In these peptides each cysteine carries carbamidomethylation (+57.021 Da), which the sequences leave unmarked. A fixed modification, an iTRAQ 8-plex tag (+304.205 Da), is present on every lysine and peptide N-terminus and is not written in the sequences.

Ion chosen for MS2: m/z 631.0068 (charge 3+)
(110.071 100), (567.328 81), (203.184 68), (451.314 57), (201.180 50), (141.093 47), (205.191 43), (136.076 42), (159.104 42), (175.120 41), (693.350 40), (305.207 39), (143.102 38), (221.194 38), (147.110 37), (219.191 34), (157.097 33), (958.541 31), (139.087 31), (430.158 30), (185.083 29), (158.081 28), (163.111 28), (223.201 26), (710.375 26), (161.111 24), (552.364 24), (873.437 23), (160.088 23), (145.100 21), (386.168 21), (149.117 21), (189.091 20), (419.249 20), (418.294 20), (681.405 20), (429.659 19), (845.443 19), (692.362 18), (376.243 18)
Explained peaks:
* 451.314 = y1
* 552.364 = y2
* 681.405 = y3
* 710.375 = b4
* 873.437 = b5
* 692.362 = b4-H2O
* 693.350 = b4-NH3
* 845.443 = a5
* 110.071 = imm(H)
* 136.076 = imm(Y)
First choice: NFGSYVTHETK
Posterior probability: 99%
Formula: C71[13C]14H131N21[15N]2O25 | Precursor mass error: -5.9 ppm | Cleavages seen: 5 of 10 | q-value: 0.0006 | Neutral mass: 1889.999 Da

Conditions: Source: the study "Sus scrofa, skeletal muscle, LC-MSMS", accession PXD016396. Organism(s): Sus scrofa domesticus. Sample details: run type: fraction series; strain: Duroc x Landrace x Large White crossbred; material: longissimus dorsi skeletal muscle; multiplexed diets: control (1.31% lysine), lysine deficiency (0.83% lysine), lysine rescue, pooled reference; fraction: 14. Digest: trypsin. Peptides were fragmented with HCD and the spectra were recorded on Orbitrap Fusion.